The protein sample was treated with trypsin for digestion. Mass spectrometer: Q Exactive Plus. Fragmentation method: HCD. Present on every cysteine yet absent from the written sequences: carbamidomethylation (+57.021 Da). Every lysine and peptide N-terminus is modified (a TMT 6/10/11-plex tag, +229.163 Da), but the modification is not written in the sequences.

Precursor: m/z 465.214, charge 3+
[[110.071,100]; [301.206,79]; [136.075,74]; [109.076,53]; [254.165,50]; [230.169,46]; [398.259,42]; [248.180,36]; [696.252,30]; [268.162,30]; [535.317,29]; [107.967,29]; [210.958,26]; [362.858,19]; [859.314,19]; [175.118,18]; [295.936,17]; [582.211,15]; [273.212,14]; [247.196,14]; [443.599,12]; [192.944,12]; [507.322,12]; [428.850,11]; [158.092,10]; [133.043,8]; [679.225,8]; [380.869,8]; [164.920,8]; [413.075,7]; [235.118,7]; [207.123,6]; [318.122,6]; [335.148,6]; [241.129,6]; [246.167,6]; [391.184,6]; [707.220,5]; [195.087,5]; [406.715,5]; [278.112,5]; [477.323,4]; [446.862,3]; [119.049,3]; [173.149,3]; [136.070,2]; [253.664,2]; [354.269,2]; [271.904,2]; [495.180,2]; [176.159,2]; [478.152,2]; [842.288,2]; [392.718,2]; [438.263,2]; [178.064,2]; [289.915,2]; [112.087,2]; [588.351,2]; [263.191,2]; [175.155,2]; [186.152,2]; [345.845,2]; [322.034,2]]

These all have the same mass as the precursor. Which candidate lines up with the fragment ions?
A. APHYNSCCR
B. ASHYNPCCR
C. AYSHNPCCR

It is A, APHYNSCCR. Compare the matched b and y ions: 11 for A, 4 for B and 4 for C.

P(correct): 0.99
Identified fragments: imm H 110.071, imm R-NH3 112.087, imm C(cam) 133.043, imm Y 136.075, y1-NH3 158.092, y1 175.118, int. PH-CO 207.123, intact tag 230.169, int. PH 235.118, b3++ 268.162, a1 273.212, int. YN 278.112, b1 301.206, y2-NH3 318.122, y2 335.148, b2 398.259, b5++ 406.715, y3-NH3 478.152, y3 495.180, a3 507.322, b3 535.317, y4 582.211, y5-NH3 679.225, y5 696.252, y6-NH3 842.288, y6 859.314